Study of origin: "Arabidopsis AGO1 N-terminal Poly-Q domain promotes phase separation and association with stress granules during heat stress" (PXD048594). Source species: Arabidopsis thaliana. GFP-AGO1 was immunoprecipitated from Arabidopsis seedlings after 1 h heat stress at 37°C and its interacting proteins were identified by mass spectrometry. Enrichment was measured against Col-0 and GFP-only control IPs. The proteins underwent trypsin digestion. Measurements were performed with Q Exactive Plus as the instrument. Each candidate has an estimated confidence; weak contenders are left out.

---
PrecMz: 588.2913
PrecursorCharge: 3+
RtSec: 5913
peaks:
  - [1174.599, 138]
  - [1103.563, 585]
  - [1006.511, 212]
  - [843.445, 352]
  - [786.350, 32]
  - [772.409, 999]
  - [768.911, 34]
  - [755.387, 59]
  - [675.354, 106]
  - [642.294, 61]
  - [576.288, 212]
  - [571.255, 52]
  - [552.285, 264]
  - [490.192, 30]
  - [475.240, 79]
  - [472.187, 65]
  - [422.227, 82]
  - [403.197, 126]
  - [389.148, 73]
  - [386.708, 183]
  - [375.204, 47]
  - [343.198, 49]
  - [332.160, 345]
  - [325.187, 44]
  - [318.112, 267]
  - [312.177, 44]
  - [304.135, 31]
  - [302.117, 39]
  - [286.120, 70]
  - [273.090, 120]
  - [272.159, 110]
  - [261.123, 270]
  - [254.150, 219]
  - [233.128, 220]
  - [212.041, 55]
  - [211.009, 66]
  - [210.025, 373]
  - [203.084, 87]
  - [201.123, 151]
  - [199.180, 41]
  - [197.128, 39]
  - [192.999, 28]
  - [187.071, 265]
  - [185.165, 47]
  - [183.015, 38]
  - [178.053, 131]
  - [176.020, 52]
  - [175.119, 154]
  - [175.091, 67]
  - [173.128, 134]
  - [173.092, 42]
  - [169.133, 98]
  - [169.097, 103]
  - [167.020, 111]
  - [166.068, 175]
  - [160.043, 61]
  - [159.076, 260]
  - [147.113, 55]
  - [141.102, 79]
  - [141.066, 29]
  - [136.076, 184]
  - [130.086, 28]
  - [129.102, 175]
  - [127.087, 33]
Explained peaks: y1+ +R (175.12); y2+ +H (312.18); y3+ +Y (475.24); y4+ +T (576.29); y5+ +V (675.35); y6+ +P (772.41); y6++ (386.71); y7+ +A (843.45); y7++ (422.23); y8+ +Y (1006.51); y9+ +P (1103.56); y9++ (552.29); y10+ +A (1174.60); b2+ +DA (187.07); b3+ +M (318.11); b4+ +A (389.15); b5+ +T (490.19); y6-NH3+ (755.39); b5-H2O+ (472.19); b6-H2O+ (571.26); b7-H2O+ (642.29); a2+ (159.08); internal AP-CO (141.10); internal AP (169.10); internal PV-CO (169.13); internal AT (173.09); internal TV-CO (173.13); internal AM-CO (175.09); internal PV (197.13); internal TV (201.12); internal AM (203.08); internal PY-CO (233.13); internal ATV-H2O (254.15); internal PY (261.12); internal ATV (272.16); internal MAT-H2O (286.12); internal MAT (304.14); internal APY (332.16); internal ATVA (343.20); internal APYA (403.20); Imm-Y (136.08)
Hits: {"DAMATVAPYAPVTYHR": 0.99}
Theoretical neutral mass: 1761.8508 Da
Precursor mass error: +0.7 ppm
Intensity explained: 79%
Measured neutral mass: 1761.852 Da
Stretches of unproven order: D1-A2